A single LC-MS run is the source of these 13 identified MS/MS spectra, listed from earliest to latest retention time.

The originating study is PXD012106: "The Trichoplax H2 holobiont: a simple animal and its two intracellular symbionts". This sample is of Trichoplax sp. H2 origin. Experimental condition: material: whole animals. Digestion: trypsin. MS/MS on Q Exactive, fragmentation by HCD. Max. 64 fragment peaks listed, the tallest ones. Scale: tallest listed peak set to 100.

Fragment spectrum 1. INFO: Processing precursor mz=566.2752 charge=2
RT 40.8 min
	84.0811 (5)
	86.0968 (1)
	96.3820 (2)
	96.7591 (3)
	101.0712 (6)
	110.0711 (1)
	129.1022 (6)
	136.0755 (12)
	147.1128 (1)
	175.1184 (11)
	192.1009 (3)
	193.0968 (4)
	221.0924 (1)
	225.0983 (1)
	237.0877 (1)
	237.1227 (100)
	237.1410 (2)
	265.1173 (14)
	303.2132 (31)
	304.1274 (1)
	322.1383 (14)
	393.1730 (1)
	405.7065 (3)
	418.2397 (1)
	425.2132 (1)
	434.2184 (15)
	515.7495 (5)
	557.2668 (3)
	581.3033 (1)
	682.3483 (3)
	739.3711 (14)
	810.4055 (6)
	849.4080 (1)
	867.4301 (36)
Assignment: TYGAGTYDKR
Probability: 99%
Identified fragments:
- imm K-NH3, 84.0811
- imm Y, 136.0755
- y1, 175.1184
- int(YG-CO), 193.0968
- int(YG), 221.0924
- a2, 237.1227
- b2, 265.1173
- y2, 303.2132
- b3-H2O, 304.1274
- b3, 322.1383
- b4, 393.1730
- y7++, 405.7065
- y3, 418.2397
- y8-H2O++, 425.2132
- y8++, 434.2184
- y9++, 515.7495
- precursor-H2O++, 557.2668
- y4, 581.3033
- y5, 682.3483
- y6, 739.3711
- y7, 810.4055
- y8, 867.4301

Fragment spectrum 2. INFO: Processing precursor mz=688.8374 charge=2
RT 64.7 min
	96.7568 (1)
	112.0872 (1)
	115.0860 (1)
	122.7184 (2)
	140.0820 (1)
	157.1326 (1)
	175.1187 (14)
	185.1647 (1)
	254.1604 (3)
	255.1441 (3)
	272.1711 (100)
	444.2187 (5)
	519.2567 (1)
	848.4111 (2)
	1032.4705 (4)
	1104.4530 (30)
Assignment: LATNETEVTENR
Probability: 90%
Identified fragments:
- imm R-NH3, 112.0872
- a2, 157.1326
- y1, 175.1187
- y4, 519.2567
- y7, 848.4111

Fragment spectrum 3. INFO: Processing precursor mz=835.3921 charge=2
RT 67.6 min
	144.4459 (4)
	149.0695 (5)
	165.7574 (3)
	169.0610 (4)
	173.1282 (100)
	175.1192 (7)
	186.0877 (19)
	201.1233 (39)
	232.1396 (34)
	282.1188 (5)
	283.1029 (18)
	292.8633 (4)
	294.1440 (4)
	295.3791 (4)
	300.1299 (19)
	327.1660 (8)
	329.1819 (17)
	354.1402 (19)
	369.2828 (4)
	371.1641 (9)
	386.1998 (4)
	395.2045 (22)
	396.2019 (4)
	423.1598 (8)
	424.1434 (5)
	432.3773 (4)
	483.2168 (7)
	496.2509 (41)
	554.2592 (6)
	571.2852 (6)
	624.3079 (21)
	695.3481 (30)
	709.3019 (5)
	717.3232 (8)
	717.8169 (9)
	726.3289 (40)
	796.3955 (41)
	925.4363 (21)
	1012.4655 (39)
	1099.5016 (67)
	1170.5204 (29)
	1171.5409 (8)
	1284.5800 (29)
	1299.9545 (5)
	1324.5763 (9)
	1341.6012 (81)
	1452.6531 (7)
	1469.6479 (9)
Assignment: SIQGNASSETAQTYGR
Probability: 99%
Identified fragments:
- a2, 173.1282
- y1, 175.1192
- int(QG), 186.0877
- b2, 201.1233
- y2, 232.1396
- int(QGN), 300.1299
- b3, 329.1819
- int(QGNA), 371.1641
- b4, 386.1998
- y3, 395.2045
- b5-NH3, 483.2168
- y4, 496.2509
- b6-NH3, 554.2592
- b6, 571.2852
- y5, 624.3079
- y6, 695.3481
- y14-H2O++, 726.3289
- y7, 796.3955
- y8, 925.4363
- y9, 1012.4655
- y10, 1099.5016
- y11, 1170.5204
- y12, 1284.5800
- y13-NH3, 1324.5763
- y13, 1341.6012
- y14-NH3, 1452.6531
- y14, 1469.6479

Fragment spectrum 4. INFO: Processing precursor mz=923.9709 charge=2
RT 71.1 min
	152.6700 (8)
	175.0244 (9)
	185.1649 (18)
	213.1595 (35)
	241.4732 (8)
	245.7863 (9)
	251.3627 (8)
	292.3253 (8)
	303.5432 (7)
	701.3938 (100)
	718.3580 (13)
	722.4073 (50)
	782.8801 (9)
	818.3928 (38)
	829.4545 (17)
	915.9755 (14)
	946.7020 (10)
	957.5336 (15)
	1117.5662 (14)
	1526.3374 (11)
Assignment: LVAESTEC(cam)KQPLTNTR
Probability: 90%
Identified fragments:
- a2, 185.1649
- b2, 213.1595
- y6, 701.3938
- y7, 829.4545
- y8, 957.5336
- y9, 1117.5662

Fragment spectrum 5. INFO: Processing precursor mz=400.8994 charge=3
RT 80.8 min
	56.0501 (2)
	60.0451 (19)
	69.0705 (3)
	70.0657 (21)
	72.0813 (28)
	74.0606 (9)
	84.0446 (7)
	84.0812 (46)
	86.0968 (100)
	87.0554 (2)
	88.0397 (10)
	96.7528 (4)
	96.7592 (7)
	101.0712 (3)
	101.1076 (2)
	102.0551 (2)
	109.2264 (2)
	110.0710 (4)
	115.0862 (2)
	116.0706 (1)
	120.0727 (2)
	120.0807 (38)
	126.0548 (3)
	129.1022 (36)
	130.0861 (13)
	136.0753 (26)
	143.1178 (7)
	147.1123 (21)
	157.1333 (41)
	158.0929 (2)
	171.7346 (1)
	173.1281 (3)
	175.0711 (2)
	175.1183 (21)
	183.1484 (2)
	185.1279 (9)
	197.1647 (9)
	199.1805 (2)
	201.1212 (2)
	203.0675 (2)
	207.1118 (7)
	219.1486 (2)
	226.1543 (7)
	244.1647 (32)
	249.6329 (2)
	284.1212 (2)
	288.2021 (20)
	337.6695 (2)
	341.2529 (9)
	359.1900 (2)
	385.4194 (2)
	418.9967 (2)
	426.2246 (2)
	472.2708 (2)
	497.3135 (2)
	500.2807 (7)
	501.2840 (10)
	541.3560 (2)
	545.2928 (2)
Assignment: KVLISDSVDPK
Probability: 95%
Identified fragments:
- imm S, 60.0451
- imm P, 70.0657
- imm V, 72.0813
- y1++, 74.0606
- imm K-NH3, 84.0812
- imm L/I, 86.0968
- imm D, 88.0397
- a1, 101.1076
- y1-H2O, 129.1022
- y1-NH3, 130.0861
- y1, 147.1123
- y2-H2O, 226.1543
- y2, 244.1647
- b3, 341.2529
- y3, 359.1900
- y5, 545.2928

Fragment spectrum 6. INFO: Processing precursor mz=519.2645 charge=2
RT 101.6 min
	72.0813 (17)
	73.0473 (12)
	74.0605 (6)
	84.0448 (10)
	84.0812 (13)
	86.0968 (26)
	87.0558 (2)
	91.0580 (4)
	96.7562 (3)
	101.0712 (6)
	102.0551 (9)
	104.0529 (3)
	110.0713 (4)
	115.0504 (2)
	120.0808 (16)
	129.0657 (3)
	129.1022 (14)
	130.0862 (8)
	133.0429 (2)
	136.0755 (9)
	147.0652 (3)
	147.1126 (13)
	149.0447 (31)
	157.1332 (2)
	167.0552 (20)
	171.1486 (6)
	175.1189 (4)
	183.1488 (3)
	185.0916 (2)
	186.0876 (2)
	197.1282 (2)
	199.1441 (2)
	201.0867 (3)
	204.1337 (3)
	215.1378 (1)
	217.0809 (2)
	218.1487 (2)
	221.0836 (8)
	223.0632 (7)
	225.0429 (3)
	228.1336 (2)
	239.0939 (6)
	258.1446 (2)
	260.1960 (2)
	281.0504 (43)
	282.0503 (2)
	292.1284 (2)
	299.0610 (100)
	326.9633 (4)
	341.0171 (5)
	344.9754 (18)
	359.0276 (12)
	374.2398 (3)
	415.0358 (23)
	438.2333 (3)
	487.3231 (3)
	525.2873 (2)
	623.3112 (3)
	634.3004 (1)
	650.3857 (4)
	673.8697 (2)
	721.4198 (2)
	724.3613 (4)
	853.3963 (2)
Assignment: GGSDAYINIK
Probability: 90%
Identified fragments:
- imm K-NH3, 84.0812
- imm L/I, 86.0968
- a2, 87.0558
- b2, 115.0504
- y1-H2O, 129.1022
- y1-NH3, 130.0862
- imm Y, 136.0755
- y1, 147.1126
- y2, 260.1960
- y3, 374.2398
- y4, 487.3231
- y5, 650.3857
- y6, 721.4198
Probably co-isolated: VVQC(cam)FAETGQYQK, 3+, precursor 519.92. Ions: b2 199.1441, y3 438.2333, y5 623.3112, b5 634.3004, y6 724.3613

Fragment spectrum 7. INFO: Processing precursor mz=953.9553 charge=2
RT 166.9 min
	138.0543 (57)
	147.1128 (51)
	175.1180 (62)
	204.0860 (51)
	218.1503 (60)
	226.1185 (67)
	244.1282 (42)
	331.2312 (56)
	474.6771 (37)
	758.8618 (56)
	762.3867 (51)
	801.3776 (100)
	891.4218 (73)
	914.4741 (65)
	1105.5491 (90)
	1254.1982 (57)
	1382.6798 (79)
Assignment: DKTDDQVTIEC(cam)AEAIAK
Probability: 90%
Identified fragments:
- y1, 147.1128
- y2, 218.1503
- b2-H2O, 226.1185
- b2, 244.1282
- y3, 331.2312
- y7, 762.3867
- y8, 891.4218
- y10, 1105.5491

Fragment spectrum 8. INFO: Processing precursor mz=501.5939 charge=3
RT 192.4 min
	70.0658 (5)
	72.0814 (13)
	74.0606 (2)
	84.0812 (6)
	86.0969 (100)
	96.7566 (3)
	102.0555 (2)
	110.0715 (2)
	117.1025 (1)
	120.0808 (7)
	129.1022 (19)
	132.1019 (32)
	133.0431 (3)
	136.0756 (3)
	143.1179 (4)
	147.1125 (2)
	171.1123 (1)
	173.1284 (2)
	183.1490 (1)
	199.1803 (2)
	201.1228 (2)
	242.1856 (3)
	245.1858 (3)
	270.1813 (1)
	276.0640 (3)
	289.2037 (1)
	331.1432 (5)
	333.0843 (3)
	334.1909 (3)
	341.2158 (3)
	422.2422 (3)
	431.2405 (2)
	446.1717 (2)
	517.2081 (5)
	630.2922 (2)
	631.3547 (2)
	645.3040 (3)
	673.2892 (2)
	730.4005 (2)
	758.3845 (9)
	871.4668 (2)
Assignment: VC(cam)DPLSTVTVFHK
Probability: 90%
Identified fragments:
- imm P, 70.0658
- imm V, 72.0814
- y1++, 74.0606
- imm K-NH3, 84.0812
- imm L/I, 86.0969
- imm H, 110.0715
- imm F, 120.0808
- y1-H2O, 129.1022
- imm C(cam), 133.0431
- y1, 147.1125
- int(LS-CO), 173.1284
- int(LS), 201.1228
- int(C(cam)D), 276.0640
- y3, 431.2405
- y5, 631.3547

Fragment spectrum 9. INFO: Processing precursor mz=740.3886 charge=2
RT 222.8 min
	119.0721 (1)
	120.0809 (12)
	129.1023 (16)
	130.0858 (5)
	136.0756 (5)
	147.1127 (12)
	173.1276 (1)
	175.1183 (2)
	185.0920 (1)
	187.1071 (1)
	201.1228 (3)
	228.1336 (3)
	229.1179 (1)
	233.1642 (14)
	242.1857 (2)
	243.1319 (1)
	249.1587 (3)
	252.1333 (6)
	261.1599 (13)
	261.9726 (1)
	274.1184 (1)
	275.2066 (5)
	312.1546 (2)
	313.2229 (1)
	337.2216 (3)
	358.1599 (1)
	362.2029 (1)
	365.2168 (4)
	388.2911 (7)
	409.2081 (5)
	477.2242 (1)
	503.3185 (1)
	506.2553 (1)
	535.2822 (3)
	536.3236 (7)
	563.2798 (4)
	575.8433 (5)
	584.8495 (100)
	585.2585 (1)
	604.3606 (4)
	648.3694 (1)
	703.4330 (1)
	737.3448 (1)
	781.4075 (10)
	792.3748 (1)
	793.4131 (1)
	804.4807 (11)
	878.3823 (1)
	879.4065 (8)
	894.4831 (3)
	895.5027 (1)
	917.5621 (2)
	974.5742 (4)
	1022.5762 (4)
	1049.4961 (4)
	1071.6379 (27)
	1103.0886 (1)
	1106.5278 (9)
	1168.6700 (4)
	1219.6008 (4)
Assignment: LFIGGLSSEVDNTK
Probability: 99%
Identified fragments:
- imm F, 120.0809
- y1-H2O, 129.1023
- y1-NH3, 130.0858
- y1, 147.1127
- int(IGG), 228.1336
- a2, 233.1642
- b2, 261.1599
- y3, 362.2029
- y4, 477.2242
- y7, 792.3748
- y8, 879.4065
- y10, 1049.4961
- y11, 1106.5278
- y12, 1219.6008

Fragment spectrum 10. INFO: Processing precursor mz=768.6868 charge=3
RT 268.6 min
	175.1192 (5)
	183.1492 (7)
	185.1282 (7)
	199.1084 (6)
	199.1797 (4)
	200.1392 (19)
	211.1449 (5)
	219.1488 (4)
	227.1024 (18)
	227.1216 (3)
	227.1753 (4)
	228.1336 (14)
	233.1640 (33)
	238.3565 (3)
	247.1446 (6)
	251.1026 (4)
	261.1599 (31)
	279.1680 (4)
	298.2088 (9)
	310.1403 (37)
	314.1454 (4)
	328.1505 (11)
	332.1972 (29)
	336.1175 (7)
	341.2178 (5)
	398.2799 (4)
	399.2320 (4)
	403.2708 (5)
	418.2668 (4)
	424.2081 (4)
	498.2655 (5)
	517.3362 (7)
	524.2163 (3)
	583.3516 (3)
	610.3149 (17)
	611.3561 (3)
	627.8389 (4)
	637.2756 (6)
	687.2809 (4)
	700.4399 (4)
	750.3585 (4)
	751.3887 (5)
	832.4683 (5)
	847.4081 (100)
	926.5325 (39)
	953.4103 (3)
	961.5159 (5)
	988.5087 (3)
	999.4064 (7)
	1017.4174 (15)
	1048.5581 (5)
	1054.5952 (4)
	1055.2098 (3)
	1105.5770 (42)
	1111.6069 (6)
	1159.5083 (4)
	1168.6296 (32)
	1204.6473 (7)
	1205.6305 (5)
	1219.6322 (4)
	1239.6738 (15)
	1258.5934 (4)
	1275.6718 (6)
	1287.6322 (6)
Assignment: M(ox)TQFYC(cam)GLPETIPLSTC(cam)NR
Probability: 90%
Identified fragments:
- y1, 175.1192
- int(PET-H2O), 310.1403
- int(PET), 328.1505
- y7++, 424.2081
- b4, 524.2163
- y5, 637.2756
- b5, 687.2809
- y6, 750.3585
- y7, 847.4081
- b8-H2O, 999.4064
- b8, 1017.4174
- y11, 1287.6322

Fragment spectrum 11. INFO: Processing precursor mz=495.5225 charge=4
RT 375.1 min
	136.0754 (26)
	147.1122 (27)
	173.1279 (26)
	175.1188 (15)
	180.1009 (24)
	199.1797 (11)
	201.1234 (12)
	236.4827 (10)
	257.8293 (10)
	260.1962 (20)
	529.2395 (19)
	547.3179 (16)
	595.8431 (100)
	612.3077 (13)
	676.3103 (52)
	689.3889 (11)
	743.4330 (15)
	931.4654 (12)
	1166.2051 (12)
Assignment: IM(ox)GPNFIPGKKEDLYLK
Probability: 90%
Identified fragments:
- imm Y, 136.0754
- y1, 147.1122
- y2, 260.1962
- b5, 529.2395
- y9++, 547.3179
- y10++, 595.8431
- b6, 676.3103

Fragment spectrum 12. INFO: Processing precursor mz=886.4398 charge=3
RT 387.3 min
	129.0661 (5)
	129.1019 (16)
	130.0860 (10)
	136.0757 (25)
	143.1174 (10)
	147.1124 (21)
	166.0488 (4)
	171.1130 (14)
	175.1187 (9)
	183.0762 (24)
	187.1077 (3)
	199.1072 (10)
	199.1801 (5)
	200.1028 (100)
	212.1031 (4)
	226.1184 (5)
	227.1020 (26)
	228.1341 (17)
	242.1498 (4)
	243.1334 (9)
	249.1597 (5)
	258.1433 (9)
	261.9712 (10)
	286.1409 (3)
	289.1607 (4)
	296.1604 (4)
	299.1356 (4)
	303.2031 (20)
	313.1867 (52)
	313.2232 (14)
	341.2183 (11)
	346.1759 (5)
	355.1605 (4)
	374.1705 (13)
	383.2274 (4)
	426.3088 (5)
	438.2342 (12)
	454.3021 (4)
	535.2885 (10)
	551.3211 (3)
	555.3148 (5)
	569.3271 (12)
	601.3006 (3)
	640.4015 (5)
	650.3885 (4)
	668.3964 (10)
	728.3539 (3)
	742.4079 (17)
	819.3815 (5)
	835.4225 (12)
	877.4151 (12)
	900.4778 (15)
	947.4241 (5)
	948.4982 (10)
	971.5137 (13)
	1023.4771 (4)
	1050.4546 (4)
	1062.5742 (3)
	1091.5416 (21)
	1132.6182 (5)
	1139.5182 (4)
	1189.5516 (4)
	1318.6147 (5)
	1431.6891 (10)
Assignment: AQLYPNSGEDEALHALITGSTADGVK
Probability: 90%
Identified fragments:
- y1-H2O, 129.1019
- y1-NH3, 130.0860
- imm Y, 136.0757
- y1, 147.1124
- b2-NH3, 183.0762
- b2, 200.1028
- int(PN), 212.1031
- int(QL), 242.1498
- b3-NH3, 296.1604
- int(PNS), 299.1356
- y3, 303.2031
- b3, 313.1867
- y9, 835.4225
- y10, 948.4982
- y22++, 1091.5416
- y12, 1132.6182

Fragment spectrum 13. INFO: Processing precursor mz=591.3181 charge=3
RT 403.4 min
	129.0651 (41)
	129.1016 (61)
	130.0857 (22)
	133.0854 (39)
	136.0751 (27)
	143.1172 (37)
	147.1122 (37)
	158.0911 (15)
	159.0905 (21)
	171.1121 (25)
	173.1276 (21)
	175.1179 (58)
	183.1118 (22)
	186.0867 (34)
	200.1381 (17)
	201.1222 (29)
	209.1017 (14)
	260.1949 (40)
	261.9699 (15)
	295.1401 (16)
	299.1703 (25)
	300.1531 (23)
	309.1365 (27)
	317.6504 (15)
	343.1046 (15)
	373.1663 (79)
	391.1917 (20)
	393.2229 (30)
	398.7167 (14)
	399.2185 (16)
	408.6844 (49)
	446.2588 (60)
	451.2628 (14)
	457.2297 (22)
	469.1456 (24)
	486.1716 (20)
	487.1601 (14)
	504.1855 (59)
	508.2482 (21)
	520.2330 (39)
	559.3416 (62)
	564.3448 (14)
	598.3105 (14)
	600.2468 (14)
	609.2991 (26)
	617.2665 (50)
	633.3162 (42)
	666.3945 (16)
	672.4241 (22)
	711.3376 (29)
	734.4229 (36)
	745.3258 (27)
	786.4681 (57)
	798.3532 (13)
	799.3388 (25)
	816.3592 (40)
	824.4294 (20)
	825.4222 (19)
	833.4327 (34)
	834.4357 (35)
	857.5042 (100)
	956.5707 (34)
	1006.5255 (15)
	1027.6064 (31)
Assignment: QC(cam)ASGLQAVANIIGEIK
Probability: 99%
Identified fragments:
- y1-H2O, 129.1016
- y1-NH3, 130.0857
- y1, 147.1122
- y2, 260.1949
- int(GLQ), 299.1703
- int(IGE), 300.1531
- b3-NH3, 343.1046
- y4, 446.2588
- b5-H2O, 486.1716
- b5-NH3, 487.1601
- b5, 504.1855
- y5, 559.3416
- b6-NH3, 600.2468
- b6, 617.2665
- y6, 672.4241
- b7, 745.3258
- y7, 786.4681
- b8-H2O, 798.3532
- b8-NH3, 799.3388
- b8, 816.3592
- y8, 857.5042
- y9, 956.5707
- y10, 1027.6064